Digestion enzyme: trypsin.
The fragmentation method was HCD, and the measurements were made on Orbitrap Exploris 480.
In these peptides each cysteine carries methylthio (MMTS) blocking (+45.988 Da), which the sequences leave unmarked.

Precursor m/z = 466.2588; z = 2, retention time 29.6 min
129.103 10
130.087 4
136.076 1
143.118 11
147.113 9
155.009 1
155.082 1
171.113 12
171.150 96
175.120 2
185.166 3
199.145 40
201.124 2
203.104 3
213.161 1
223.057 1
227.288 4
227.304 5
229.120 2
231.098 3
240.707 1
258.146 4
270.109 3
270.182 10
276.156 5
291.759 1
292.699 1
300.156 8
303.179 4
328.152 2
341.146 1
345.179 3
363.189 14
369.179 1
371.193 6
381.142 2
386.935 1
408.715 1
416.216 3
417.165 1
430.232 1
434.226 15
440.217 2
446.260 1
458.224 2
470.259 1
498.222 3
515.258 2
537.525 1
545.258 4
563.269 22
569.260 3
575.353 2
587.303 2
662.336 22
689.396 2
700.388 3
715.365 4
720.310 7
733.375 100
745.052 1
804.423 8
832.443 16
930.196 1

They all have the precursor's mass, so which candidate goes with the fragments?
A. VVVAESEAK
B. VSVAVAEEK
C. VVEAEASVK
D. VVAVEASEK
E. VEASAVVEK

Result: D, VVAVEASEK. How many b and y ions match? 6 for A, 3 for B, 4 for C, 10 for D and 6 for E.

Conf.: 99%
Labelled peaks:
  129.103 y1-H2O
  130.087 y1-NH3
  143.118 internal VA-CO
  147.113 y1
  171.113 internal VA
  171.150 a2
  199.145 b2
  201.124 internal VE-CO
  229.120 internal VE
  258.146 y2-H2O
  270.182 b3
  276.156 y2
  300.156 internal AVE
  345.179 y3-H2O
  363.189 y3
  371.193 internal AVEA
  416.216 y4-H2O
  417.165 internal EASE
  434.226 y4
  545.258 y5-H2O
  563.269 y5
  662.336 y6
  715.365 y7-H2O
  733.375 y7
  832.443 y8